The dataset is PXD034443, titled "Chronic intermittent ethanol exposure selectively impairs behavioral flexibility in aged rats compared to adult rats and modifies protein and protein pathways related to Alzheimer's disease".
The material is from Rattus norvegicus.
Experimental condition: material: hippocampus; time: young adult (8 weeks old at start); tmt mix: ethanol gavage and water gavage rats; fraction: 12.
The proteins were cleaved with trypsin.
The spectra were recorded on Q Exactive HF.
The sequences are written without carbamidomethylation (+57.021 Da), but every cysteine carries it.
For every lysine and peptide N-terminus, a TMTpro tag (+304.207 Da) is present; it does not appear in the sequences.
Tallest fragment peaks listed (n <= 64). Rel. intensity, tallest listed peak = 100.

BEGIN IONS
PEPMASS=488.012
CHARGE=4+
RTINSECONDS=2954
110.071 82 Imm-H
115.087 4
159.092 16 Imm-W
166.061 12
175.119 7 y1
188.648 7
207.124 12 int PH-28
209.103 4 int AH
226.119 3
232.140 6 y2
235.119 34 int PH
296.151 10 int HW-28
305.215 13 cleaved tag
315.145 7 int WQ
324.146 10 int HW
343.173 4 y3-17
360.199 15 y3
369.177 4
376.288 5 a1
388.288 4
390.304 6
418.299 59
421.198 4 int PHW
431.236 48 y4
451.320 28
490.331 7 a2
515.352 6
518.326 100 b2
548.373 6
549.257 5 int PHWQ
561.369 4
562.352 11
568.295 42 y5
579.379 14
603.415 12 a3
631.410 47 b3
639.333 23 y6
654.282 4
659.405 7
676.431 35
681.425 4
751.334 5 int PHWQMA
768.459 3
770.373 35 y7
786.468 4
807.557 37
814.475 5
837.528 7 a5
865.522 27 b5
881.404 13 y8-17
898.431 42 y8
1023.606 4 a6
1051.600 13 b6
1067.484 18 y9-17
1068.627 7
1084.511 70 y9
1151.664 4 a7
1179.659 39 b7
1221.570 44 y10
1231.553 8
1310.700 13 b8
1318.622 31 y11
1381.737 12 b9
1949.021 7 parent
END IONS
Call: VNIPHWQMAHAQGR
Estimated probability: 99%
Theoretical neutral mass: 1948.0175 Da
Cleavages seen: 12 of 13
Protein: Apoptosis-inducing factor 3 (Aifm3, D3ZF03)
Protein's organism: Rattus norvegicus
Precursor neutral mass: 1948.019 Da
Order not shown by the fragments: V1-N2